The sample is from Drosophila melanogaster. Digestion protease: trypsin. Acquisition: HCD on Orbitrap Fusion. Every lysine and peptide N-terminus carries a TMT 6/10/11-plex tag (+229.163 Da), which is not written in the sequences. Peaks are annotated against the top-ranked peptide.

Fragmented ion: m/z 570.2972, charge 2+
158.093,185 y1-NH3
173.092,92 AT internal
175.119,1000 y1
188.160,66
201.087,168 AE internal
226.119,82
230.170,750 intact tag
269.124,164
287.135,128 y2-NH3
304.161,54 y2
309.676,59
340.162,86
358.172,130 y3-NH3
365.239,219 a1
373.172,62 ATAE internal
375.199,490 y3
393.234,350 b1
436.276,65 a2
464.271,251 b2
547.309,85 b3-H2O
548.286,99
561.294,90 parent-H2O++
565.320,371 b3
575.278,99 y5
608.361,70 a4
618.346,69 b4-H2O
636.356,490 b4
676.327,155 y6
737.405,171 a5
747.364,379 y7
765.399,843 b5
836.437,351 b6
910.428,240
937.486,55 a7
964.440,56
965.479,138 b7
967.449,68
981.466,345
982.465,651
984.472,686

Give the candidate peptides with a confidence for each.
YATAEAER 99%

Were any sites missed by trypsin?
No missed cleavages.